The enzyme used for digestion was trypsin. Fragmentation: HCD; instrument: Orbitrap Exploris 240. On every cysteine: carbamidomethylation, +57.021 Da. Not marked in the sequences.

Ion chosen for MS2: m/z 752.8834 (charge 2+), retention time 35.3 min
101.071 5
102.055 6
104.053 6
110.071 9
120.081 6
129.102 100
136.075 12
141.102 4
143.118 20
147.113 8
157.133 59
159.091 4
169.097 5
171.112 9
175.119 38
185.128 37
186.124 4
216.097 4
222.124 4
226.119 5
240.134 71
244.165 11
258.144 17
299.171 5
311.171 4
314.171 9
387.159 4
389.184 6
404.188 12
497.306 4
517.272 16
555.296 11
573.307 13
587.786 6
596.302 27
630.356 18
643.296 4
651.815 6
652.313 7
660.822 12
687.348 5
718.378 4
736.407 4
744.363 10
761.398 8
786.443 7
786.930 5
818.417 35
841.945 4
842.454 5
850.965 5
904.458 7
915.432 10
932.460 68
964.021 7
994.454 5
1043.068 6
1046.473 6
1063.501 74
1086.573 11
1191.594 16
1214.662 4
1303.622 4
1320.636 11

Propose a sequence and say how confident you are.
AIEKMNGMLLNDR, 99%

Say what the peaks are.
175.119  y1
404.188  y3
517.272  y4
630.356  y5
761.398  y6
818.417  y7
932.460  y8
1063.501  y9
1191.594  y10
596.302  y10 2+
1320.636  y11
660.822  y11 2+
185.128  b2
314.171  b3
573.307  b5
687.348  b6
744.363  b7
387.159  y3-NH3
915.432  y8-NH3
1046.473  y9-NH3
587.786  y10-NH3 2+
1303.622  y11-NH3
651.815  y11-H2O 2+
652.313  y11-NH3 2+
555.296  b5-H2O
157.133  a2
240.134  int EK-H2O
258.144  int EK
389.184  int EKM
102.055  imm E
104.053  imm M

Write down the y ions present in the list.
y1, y3, y4, y5, y6, y7, y8, y9, y10 and y11.